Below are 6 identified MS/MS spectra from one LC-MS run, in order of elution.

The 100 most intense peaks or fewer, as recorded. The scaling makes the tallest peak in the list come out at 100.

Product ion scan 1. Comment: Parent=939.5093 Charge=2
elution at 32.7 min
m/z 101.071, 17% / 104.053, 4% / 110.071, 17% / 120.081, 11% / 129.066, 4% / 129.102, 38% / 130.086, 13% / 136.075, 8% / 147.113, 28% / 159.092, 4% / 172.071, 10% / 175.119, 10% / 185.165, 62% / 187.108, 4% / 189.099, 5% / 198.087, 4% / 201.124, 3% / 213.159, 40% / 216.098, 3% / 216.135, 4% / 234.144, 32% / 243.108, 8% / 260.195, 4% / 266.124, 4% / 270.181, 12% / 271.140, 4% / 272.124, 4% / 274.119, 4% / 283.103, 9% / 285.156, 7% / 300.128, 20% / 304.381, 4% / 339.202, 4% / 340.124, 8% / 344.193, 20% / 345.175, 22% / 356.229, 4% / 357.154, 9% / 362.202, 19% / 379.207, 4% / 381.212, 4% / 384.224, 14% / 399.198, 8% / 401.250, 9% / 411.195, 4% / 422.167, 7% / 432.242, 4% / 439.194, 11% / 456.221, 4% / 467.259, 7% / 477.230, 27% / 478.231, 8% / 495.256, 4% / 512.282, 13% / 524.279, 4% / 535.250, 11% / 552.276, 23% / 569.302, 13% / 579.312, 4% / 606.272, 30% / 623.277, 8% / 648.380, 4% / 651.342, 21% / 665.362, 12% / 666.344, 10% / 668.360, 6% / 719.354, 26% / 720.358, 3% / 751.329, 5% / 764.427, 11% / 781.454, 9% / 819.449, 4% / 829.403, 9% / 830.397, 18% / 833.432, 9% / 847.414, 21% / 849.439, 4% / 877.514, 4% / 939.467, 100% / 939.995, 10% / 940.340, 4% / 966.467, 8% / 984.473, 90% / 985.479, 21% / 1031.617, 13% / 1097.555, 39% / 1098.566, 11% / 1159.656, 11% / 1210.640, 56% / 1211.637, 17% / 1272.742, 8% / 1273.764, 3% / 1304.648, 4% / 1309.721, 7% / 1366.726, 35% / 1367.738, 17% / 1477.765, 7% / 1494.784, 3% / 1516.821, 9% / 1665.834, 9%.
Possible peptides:
1. LVGNQGVLIHQIEDQSK (0.99)
Molecular formula: C81H136N24O27
Bond coverage: 15 of 16
Neutral mass: 1877.004 Da
Fragment ions: y1 = 147.113, y2 = 234.144, y3 = 362.202, y4 = 477.230, y5 = 606.272, y6 = 719.354, y7 = 847.414, y8 = 984.473, y9 = 1097.555, y10 = 1210.640, y11 = 1309.721, y12 = 1366.726, y13 = 1494.784, y15^2 = 833.432, b2 = 213.159, b3 = 270.181, b4 = 384.224, b5 = 512.282, b6 = 569.302, b8 = 781.454, b11 = 1159.656, b12 = 1272.742, b14 = 1516.821, y1-H2O = 129.102, y1-NH3 = 130.086, y2-H2O = 216.135, y3-H2O = 344.193, y3-NH3 = 345.175, y7-H2O = 829.403, y8-H2O = 966.467, y13-NH3 = 1477.765, b5-NH3 = 495.256, b6-NH3 = 552.276, b7-NH3 = 651.342, b8-NH3 = 764.427, b9-NH3 = 877.514, a2 = 185.165, a4 = 356.229, GN internal = 172.071, QS-H2O internal = 198.087, QS internal = 216.098, NQ internal = 243.108, HQ internal = 266.124, VGN internal = 271.140, QGV internal = 285.156, GNQ internal = 300.128, GNQG internal = 357.154, IHQ internal = 379.207, VGNQ internal = 399.198, imm. Q = 101.071, imm. H = 110.071, y4 iso1 = 478.231, y6 iso1 = 720.358, y8 iso1 = 985.479, y9 iso1 = 1098.566, y10 iso1 = 1211.637, y12 iso1 = 1367.738

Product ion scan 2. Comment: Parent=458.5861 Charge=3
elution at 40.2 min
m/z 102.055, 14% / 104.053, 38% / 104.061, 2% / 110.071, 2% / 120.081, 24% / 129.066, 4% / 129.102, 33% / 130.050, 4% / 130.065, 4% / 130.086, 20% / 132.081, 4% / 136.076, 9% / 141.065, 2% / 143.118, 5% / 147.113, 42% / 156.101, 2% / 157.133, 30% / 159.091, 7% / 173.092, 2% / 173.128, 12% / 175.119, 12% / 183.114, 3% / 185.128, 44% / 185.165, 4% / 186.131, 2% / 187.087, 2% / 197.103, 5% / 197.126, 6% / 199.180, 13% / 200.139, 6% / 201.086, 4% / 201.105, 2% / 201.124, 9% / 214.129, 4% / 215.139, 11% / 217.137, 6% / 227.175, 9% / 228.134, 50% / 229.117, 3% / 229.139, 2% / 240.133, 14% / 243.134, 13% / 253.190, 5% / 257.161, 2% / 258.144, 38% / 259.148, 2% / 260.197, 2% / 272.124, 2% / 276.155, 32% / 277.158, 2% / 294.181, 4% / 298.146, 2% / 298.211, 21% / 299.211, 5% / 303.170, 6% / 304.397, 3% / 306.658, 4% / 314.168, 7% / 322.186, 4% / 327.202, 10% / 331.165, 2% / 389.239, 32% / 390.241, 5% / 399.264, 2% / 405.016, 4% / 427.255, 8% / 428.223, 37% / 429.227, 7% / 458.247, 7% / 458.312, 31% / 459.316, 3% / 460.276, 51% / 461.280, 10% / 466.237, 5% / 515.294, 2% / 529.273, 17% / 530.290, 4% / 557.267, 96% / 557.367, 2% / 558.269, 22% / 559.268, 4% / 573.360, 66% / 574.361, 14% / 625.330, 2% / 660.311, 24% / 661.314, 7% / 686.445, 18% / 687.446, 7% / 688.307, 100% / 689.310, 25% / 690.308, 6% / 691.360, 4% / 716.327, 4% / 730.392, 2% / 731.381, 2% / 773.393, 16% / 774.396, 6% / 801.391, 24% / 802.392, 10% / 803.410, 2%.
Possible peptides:
1. GRVDEMILALEK (0.99)
Molecular formula: C59H104N16O19S
Bond coverage: 9 of 11
Neutral mass: 1372.736 Da
Fragment ions: y1 = 147.113, y2 = 276.155, y3 = 389.239, y4 = 460.276, y5 = 573.360, y6 = 686.445, b2 = 214.129, b4 = 428.223, b5 = 557.267, b6 = 688.307, b7 = 801.391, y1-H2O = 129.102, y1-NH3 = 130.086, y2-H2O = 258.144, b2-NH3 = 197.103, a5 = 529.273, a6 = 660.311, a7 = 773.393, LA-CO internal = 157.133, LA internal = 185.128, IL-CO internal = 199.180, LE-CO internal = 215.139, IL internal = 227.175, LE internal = 243.134, ILA internal = 298.211, ALE internal = 314.168, LALE internal = 427.255, imm. E = 102.055, imm. M = 104.053, LA internal iso1 = 186.131, y2-H2O iso1 = 259.148, y2 iso1 = 277.158, y3 iso1 = 390.241, b4 iso1 = 429.227, y4 iso1 = 461.280, b5 iso1 = 558.269, b5 iso2 = 559.268, y5 iso1 = 574.361, a6 iso1 = 661.314, y6 iso1 = 687.446, b6 iso1 = 689.310, b6 iso2 = 690.308, a7 iso1 = 774.396, b7 iso1 = 802.392

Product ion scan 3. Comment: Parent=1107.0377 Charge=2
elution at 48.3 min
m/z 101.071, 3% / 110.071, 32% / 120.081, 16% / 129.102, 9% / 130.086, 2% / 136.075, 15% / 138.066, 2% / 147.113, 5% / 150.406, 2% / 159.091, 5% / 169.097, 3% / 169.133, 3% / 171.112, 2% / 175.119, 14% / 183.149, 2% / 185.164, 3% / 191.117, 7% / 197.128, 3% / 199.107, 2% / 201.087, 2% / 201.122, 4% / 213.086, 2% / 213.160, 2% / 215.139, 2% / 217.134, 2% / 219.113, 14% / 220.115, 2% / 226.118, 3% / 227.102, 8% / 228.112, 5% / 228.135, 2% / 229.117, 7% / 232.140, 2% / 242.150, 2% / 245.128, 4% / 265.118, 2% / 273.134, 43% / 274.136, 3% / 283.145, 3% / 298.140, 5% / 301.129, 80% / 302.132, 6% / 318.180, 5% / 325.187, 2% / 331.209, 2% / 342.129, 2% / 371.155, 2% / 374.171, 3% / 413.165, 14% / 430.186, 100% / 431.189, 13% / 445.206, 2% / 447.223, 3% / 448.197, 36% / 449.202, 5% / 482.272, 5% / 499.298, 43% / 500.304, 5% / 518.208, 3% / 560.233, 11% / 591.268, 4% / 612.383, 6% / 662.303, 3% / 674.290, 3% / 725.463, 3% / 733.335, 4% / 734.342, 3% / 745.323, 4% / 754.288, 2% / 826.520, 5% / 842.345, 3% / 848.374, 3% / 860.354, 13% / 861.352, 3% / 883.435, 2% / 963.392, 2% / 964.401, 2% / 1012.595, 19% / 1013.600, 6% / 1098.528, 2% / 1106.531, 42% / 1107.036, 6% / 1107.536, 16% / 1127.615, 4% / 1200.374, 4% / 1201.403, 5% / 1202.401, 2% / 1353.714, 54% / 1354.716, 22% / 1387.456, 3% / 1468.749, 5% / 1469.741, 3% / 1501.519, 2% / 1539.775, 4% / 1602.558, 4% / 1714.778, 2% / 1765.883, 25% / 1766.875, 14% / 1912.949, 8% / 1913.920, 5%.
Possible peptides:
1. HYFPEADPEDWTLIPAGVR (0.99)
Molecular formula: C103H145N25O30
Bond coverage: 13 of 18
Neutral mass: 2212.061 Da
Fragment ions: y1 = 175.119, y3 = 331.209, y5 = 499.298, y6 = 612.383, y7 = 725.463, y8 = 826.520, y9 = 1012.595, y10 = 1127.615, y12 = 1353.714, y13 = 1468.749, y14 = 1539.775, y16 = 1765.883, y16^2 = 883.435, y17 = 1912.949, b2 = 301.129, b3 = 448.197, b5 = 674.290, b6 = 745.323, b7 = 860.354, b14 = 1714.778, y5-NH3 = 482.272, b3-H2O = 430.186, b7-H2O = 842.345, a2 = 273.134, precursor-NH3^2 = 1098.528, precursor^2 = 1107.036, PA internal = 169.097, TL-H2O internal = 197.128, PE-CO internal = 199.107, EA internal = 201.087, DP internal = 213.086, TL internal = 215.139, FP-CO internal = 217.134, PAG internal = 226.118, PE internal = 227.102, AGV internal = 228.135, FP internal = 245.128, PEA internal = 298.140, PAGV internal = 325.187, DPE internal = 342.129, FPE internal = 374.171, PEAD internal = 413.165, FPEA internal = 445.206, imm. H = 110.071, imm. F = 120.081, imm. Y = 136.075, imm. W = 159.091, a2 iso1 = 274.136, b2 iso1 = 302.132, b3-H2O iso1 = 431.189, b3 iso1 = 449.202, y5 iso1 = 500.304, b7 iso1 = 861.352, y9 iso1 = 1013.600, y12 iso1 = 1354.716, y13 iso1 = 1469.741, y16 iso1 = 1766.875

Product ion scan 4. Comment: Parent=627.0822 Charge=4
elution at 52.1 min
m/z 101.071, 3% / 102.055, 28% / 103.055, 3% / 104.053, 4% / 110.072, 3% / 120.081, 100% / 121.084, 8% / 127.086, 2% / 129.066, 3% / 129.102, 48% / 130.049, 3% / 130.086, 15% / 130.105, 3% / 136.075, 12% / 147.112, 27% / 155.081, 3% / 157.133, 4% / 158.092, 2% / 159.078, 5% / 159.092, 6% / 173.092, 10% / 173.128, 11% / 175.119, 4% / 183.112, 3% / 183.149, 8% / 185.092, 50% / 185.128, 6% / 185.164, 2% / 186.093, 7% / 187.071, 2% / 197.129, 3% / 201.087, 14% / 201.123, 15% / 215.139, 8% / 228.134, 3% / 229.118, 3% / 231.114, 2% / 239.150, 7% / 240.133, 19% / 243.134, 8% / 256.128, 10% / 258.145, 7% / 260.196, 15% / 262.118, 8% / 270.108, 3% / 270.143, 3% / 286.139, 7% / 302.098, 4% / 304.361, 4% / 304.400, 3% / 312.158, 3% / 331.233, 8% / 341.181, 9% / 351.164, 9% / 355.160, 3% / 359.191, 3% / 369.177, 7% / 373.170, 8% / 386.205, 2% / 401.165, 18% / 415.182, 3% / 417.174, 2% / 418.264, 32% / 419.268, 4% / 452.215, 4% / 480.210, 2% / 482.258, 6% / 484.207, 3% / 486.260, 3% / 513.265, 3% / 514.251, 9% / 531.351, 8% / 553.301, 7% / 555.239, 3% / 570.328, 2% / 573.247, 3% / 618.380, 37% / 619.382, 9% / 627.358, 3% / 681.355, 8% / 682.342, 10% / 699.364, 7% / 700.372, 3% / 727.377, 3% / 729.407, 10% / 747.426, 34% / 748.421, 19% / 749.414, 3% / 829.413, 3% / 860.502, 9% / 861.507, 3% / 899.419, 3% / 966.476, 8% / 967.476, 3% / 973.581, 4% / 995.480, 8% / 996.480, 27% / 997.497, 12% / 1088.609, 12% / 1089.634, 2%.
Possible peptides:
1. QKELAEFNAEEKDLLESISALK (0.99)
Molecular formula: C110H181N27O39
Bond coverage: 13 of 21
Neutral mass: 2504.300 Da
Fragment ions: y1 = 147.112, y2 = 260.196, y3 = 331.233, y4 = 418.264, y5 = 531.351, y6 = 618.380, y7 = 747.426, y8 = 860.502, y9 = 973.581, y10 = 1088.609, b3 = 386.205, b5 = 570.328, b6 = 699.364, y1-H2O = 129.102, y1-NH3 = 130.086, y4-NH3^2 = 201.123, y7-H2O = 729.407, b2-H2O = 239.150, b2-NH3 = 240.133, b2-H2O^2 = 120.081, b3-NH3 = 369.177, b3-NH3^2 = 185.092, b4-NH3 = 482.258, b5-NH3 = 553.301, b6-H2O = 681.355, b6-NH3 = 682.342, b6-H2O^2 = 341.181, b7-NH3 = 829.413, a1 = 101.071, LA-CO internal = 157.133, SA internal = 159.078, AE-CO internal = 173.092, LA internal = 185.128, AE internal = 201.087, EL-CO internal = 215.139, DL internal = 229.118, EL internal = 243.134, KE internal = 258.145, FN internal = 262.118, EKD-H2O internal = 355.160, SISA internal = 359.191, EKD internal = 373.170, imm. E = 102.055, y1-H2O iso1 = 130.105, y4 iso1 = 419.268, y6 iso1 = 619.382, b6 iso1 = 700.372, y8 iso1 = 861.507

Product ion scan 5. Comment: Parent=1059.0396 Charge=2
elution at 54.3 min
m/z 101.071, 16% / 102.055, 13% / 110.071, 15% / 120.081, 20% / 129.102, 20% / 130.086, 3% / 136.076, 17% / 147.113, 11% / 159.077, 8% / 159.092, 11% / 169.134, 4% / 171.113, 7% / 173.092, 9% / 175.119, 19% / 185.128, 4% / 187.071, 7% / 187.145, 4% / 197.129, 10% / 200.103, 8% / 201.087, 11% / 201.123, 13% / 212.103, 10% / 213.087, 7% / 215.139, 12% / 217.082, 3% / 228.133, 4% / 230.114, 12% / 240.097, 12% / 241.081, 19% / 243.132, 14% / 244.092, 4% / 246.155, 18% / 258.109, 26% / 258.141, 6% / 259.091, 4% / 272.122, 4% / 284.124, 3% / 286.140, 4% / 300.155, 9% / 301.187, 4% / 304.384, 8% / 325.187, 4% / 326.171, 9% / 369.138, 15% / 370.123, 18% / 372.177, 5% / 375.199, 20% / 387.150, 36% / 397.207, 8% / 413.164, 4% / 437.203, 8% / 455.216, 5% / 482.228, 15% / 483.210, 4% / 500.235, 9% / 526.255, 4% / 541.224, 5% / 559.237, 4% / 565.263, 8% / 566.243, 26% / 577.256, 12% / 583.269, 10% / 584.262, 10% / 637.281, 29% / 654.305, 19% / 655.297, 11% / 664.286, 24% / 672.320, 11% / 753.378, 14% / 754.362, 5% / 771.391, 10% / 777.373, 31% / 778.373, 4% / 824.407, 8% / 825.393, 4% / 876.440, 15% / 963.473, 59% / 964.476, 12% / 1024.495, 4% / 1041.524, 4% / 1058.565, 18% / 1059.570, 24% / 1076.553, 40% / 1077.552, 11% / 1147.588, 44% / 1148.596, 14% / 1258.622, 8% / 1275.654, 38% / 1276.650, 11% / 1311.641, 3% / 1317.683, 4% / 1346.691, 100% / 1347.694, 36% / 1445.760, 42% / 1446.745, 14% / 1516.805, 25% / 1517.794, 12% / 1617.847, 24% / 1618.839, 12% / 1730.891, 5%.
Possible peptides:
1. QEELTAVAQAISVLSSDEAR (0.99)
Molecular formula: C88H149N25O35
Bond coverage: 17 of 19
Neutral mass: 2116.065 Da
Fragment ions: y1 = 175.119, y2 = 246.155, y3 = 375.199, y5 = 577.256, y6 = 664.286, y7 = 777.373, y8 = 876.440, y9 = 963.473, y10 = 1076.553, y11 = 1147.588, y12 = 1275.654, y13 = 1346.691, y14 = 1445.760, y15 = 1516.805, y16 = 1617.847, b2 = 258.109, b3 = 387.150, b4 = 500.235, b6 = 672.320, b7 = 771.391, b10 = 1041.524, y12-NH3 = 1258.622, b2-H2O = 240.097, b2-NH3 = 241.081, b3-H2O = 369.138, b3-NH3 = 370.123, b4-H2O = 482.228, b4-NH3 = 483.210, b5-H2O = 583.269, b5-NH3 = 584.262, b6-H2O = 654.305, b6-NH3 = 655.297, b7-H2O = 753.378, b7-NH3 = 754.362, b8-H2O = 824.407, b8-NH3 = 825.393, b10-NH3 = 1024.495, a1 = 101.071, a2 = 230.114, AV internal = 171.113, TA internal = 173.092, AI internal = 185.128, LT-CO internal = 187.145, LT-H2O internal = 197.129, AQ internal = 200.103, EA internal = 201.087, IS internal = 201.123, LT internal = 215.139, EL internal = 243.132, EE internal = 259.091, EEL internal = 372.177, imm. E = 102.055, y7 iso1 = 778.373, y9 iso1 = 964.476, y10 iso1 = 1077.552, y11 iso1 = 1148.596, y12 iso1 = 1276.650, y13 iso1 = 1347.694, y16 iso1 = 1618.839

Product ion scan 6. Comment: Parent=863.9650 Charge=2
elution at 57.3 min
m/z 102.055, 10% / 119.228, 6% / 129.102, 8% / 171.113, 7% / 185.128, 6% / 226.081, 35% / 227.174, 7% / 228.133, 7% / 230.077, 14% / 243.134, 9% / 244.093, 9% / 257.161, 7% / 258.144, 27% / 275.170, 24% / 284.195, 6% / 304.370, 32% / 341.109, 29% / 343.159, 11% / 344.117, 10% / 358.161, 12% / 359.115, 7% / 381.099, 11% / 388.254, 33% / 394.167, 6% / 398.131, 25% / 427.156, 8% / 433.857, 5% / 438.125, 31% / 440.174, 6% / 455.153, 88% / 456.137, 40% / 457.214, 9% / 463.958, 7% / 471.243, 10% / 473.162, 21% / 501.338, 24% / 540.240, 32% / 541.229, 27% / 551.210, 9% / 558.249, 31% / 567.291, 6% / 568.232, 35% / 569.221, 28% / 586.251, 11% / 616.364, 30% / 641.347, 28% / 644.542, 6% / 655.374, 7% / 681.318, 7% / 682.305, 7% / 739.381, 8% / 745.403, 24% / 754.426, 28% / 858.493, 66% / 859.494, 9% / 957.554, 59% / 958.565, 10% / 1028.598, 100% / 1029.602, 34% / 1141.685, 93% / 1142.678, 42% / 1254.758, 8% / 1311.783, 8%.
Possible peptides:
1. ENDGGIIAVLEDLLQK (0.99)
Molecular formula: C75H127N19O27
Bond coverage: 13 of 15
Neutral mass: 1725.915 Da
Fragment ions: y2 = 275.170, y3 = 388.254, y4 = 501.338, y5 = 616.364, y6 = 745.403, y7 = 858.493, y8 = 957.554, y9 = 1028.598, y10 = 1141.685, y11 = 1254.758, y12 = 1311.783, b2 = 244.093, b3 = 359.115, b5 = 473.162, b6 = 586.251, y1-H2O = 129.102, y2-H2O = 257.161, y2-NH3 = 258.144, b2-H2O = 226.081, b3-H2O = 341.109, b4-H2O = 398.131, b5-H2O = 455.153, b5-NH3 = 456.137, b6-H2O = 568.232, b6-NH3 = 569.221, b7-H2O = 681.318, b7-NH3 = 682.305, a1 = 102.055, a6 = 558.249, GI internal = 171.113, IA internal = 185.128, II internal = 227.174, GGI internal = 228.133, ND internal = 230.077, LE internal = 243.134, GII internal = 284.195, DGGI internal = 343.159, NDGG internal = 344.117, LED internal = 358.161, LEDL internal = 471.243, y7 iso1 = 859.494, y8 iso1 = 958.565, y9 iso1 = 1029.602, y10 iso1 = 1142.678

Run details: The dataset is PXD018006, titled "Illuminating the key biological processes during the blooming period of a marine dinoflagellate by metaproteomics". Derived from Prorocentrum donghaiense. Sample conditions: material: cells (field phytoplankton); setting: coastal sea, dinoflagellate bloom area; extract: tryptic peptides, high-pH reversed-phase fraction. enzyme=trypsin. The spectra come from Q Exactive HF, and fragmentation was by HCD.